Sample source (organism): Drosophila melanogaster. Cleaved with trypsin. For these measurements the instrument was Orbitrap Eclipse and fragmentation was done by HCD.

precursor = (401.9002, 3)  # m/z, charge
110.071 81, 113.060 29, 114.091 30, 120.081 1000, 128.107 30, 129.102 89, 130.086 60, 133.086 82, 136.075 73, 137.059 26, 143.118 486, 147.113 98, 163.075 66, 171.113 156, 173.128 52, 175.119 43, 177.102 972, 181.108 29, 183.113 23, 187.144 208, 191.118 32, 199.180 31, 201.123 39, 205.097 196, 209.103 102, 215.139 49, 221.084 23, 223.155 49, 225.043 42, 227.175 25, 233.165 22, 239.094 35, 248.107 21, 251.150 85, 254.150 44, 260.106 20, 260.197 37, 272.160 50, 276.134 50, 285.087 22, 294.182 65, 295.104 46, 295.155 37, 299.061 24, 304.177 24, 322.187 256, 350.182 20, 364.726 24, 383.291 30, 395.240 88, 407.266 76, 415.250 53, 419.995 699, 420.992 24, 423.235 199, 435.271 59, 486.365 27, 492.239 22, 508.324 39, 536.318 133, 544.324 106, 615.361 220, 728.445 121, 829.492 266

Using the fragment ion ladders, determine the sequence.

Neutral mass 1202.679 Da (precursor m/z 401.9002, 3+).

y ladder from the C-terminus, baseline water + proton = 19.018:
y1 147.113: +128.095 = K
y2 294.182: +147.069 = F
y3 407.266: +113.084 = L/I
y4 544.324: +137.058 = H
y5 615.361: +71.037 = A
y6 728.445: +113.084 = L/I
y7 829.492: +101.047 = T
MH+ - last y ion: 374.19 = an open gap

From the N-terminus, the b series, with one proton (1.007) as its origin:
b2 205.097: +204.090 = a gap (could be F + G, in either order)
b3 276.134: +71.037 = A

Across the two ladders, b 276.134 to the complement of y 829.492: 99.07 = V

Putting the steps together: [204.090 Da]AVTLAHLFK. This is not a full sequence. Leu and Ile weigh the same, so both are written L.

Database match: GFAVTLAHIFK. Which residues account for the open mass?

Gap 204.090 -> GF (204.090)
The whole peptide comes to 1202.681 Da, against 1202.679 measured.

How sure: 99%
Peak assignments: 147.113 -> y1; 294.182 -> y2; 407.266 -> y3; 544.324 -> y4; 615.361 -> y5; 728.445 -> y6; 364.726 -> y6^2; 829.492 -> y7; 415.250 -> y7^2; 205.097 -> b2; 276.134 -> b3; 129.102 -> y1-H2O; 130.086 -> y1-NH3; 177.102 -> a2; 143.118 -> internal AV-CO; 171.113 -> internal AV; 173.128 -> internal VT-CO; 181.108 -> internal AH-CO; 183.113 -> internal VT-H2O; 187.144 -> internal TL-CO; 201.123 -> internal VT; 209.103 -> internal AH; 215.139 -> internal TL; 223.155 -> internal HI-CO; 251.150 -> internal HI; 254.150 -> internal AVT-H2O; 272.160 -> internal AVT; 322.187 -> internal LAH; 423.235 -> internal TLAH; 435.271 -> internal LAHI; 110.071 -> imm H; 120.081 -> imm F